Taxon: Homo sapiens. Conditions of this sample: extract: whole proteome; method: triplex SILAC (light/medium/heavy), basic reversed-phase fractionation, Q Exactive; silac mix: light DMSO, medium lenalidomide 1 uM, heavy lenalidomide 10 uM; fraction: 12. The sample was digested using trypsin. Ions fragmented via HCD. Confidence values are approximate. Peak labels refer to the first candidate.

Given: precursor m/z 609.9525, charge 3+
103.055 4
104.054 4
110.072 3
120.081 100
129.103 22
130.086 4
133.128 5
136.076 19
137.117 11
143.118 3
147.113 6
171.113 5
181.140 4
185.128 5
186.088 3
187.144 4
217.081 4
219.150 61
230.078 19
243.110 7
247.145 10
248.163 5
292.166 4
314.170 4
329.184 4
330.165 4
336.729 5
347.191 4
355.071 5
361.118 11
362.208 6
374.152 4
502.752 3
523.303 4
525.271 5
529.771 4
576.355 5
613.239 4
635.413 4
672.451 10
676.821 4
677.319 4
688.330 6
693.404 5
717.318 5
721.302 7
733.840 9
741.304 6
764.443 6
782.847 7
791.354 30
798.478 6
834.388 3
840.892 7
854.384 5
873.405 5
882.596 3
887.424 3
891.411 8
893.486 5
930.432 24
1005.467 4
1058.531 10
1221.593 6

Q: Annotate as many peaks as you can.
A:
y1: 147.113
y2: 248.163
y3: 362.208
y4: 525.271
y5: 688.330
y7: 873.405
y8: 930.432
y9: 1058.531
y9++: 529.771
y10: 1221.593
y11++: 676.821
y12++: 733.840
y13++: 791.354
y14++: 840.892
b2: 247.145
y1-H2O: 129.103
y1-NH3: 130.086
y13-NH3++: 782.847
a2: 219.150
internal GQ: 186.088
internal DN: 230.078
internal GGQ: 243.110
internal YK: 292.166
internal DNM: 361.118
immonium M: 104.054
immonium F: 120.081
immonium Y: 136.076
y11++ iso1: 677.319

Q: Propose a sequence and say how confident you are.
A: FVDNMYKGGQYYNTK
Posterior probability: 0.99

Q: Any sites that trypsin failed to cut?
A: The sequence shows 1: after K7.